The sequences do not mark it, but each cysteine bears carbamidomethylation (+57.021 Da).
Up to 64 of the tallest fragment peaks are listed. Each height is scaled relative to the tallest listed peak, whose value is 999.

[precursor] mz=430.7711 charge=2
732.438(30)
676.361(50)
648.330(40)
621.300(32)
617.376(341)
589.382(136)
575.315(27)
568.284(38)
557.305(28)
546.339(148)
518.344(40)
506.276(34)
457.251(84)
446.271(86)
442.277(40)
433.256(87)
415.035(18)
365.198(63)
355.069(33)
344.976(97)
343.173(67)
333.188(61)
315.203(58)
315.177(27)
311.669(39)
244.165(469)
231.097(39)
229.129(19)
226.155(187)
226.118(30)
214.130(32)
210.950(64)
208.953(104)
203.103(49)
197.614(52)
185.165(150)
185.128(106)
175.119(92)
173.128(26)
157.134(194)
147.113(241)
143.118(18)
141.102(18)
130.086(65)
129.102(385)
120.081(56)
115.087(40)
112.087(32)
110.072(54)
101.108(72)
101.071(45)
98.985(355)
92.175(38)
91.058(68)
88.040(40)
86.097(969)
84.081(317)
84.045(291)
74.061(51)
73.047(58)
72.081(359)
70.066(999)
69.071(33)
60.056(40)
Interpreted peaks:
  147.113 y1
  244.165 y2
  315.203 y3
  433.256 b3
  546.339 b4
  617.376 b5
  129.102 y1-H2O
  130.086 y1-NH3
  226.155 y2-H2O
  518.344 a4
  589.382 a5
  70.066 Imm-P
  84.081 Imm-K-NH3
  86.097 Imm-L/I
  101.108 Imm-K
  112.087 Imm-R-NH3
Proposed sequence: RYIIAPK
Est. probability: 95%
PTMs: none
Formula: C41H69N11O9
Calculated mass: 859.5280 Da
From protein: Large ribosomal subunit protein uL2 (rplB, B6EPS8)
Protein's organism: Aliivibrio salmonicida
Probably mixed in: IATEIASR [z=2] - y1 175.119, b2 185.128, y3 333.188, y4 446.271, y5 575.315, y6 676.361

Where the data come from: The sample is from Aliivibrio salmonicida LFI1238. The peptides result from digestion with trypsin. MS/MS on Q Exactive, fragmentation by HCD.